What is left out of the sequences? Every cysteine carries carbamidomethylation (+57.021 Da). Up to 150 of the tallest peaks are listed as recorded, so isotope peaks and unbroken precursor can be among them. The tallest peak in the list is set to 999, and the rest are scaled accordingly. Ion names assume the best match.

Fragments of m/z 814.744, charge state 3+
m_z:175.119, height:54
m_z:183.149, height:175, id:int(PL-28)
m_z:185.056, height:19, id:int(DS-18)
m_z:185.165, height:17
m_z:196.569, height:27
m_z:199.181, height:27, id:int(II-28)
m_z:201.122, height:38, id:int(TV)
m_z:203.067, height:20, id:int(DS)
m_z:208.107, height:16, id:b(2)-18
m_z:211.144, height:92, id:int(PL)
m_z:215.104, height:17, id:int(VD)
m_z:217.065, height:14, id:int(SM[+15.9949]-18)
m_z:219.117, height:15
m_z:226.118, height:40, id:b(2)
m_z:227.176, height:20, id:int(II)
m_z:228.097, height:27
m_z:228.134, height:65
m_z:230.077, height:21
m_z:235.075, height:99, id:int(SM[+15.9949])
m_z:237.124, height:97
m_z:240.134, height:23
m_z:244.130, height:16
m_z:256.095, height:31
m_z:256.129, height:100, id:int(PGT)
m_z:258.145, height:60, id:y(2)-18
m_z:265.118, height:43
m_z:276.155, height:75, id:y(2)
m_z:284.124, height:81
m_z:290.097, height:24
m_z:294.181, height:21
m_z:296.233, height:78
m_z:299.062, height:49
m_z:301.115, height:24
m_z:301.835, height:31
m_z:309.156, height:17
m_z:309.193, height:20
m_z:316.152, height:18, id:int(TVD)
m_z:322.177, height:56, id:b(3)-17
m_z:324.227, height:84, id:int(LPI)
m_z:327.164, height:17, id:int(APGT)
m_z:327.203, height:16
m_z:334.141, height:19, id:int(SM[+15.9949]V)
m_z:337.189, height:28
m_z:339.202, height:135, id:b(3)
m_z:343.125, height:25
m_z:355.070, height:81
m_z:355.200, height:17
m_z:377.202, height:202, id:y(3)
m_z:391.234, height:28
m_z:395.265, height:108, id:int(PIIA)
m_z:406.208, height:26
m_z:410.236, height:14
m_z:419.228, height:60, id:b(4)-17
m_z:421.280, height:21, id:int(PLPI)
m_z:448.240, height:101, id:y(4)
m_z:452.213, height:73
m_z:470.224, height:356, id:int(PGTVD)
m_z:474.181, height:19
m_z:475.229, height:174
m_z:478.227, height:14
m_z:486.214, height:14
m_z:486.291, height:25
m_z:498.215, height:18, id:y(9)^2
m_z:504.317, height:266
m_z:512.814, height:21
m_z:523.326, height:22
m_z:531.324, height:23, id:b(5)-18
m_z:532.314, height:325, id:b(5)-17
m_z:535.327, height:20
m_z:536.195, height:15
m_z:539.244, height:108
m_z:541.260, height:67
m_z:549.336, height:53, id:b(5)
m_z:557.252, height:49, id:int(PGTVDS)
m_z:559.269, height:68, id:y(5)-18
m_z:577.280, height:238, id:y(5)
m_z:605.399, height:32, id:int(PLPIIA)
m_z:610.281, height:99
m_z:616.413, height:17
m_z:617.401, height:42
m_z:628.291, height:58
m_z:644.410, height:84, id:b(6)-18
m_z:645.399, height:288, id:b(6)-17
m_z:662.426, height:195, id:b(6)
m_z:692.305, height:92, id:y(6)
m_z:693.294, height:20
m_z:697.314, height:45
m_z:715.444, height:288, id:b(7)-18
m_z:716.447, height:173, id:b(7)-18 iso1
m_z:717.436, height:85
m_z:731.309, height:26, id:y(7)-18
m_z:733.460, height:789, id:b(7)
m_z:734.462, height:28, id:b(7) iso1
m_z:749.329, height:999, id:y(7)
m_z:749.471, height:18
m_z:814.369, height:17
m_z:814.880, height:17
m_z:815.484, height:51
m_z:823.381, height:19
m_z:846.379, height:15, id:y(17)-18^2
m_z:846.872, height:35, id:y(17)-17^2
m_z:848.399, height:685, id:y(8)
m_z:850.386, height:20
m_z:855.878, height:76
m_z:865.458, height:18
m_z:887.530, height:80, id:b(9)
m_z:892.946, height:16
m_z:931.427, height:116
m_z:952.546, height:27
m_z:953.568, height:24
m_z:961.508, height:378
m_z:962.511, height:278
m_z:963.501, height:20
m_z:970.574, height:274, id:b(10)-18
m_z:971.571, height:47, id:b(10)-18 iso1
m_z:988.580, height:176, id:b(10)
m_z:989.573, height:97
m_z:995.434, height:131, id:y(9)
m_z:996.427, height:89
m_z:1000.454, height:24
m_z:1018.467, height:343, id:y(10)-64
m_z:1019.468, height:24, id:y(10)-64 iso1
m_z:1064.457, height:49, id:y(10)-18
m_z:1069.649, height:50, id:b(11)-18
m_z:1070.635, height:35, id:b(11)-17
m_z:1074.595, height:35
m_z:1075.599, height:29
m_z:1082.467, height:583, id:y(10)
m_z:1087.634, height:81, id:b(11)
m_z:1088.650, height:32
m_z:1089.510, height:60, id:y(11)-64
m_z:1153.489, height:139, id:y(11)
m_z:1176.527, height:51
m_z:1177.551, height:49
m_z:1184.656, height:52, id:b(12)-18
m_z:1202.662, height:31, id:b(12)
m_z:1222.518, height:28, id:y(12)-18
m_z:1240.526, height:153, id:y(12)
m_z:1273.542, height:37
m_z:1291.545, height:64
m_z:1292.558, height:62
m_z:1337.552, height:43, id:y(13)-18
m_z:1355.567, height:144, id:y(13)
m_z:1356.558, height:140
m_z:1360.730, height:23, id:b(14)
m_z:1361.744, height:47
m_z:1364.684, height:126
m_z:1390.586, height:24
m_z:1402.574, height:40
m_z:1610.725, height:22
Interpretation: QPLPIIAPGTVDSASM[+15.9949]VGDEATEK
ID confidence: 0.99
Mods: oxidation on M16 | Calculated monoisotopic mass: 2441.1996 Da | Matched intensity: 68% | Bonds covered: 19 of 23 | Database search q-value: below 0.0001 | Organism: Sordaria macrospora | Observed mass: 2441.210 Da | Residues whose order the peaks leave open: Q1-P2, P4-I5, P8-G9, E23-K24

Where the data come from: The biological material was derived from Sordaria macrospora. The sample: strain: R19027 (wild type); genotype: wild type; genome: PRJNA391581; material: mycelium; time: 7 days; medium: BMM liquid medium; method: trypsin digestion, pH 8. The protease used was trypsin.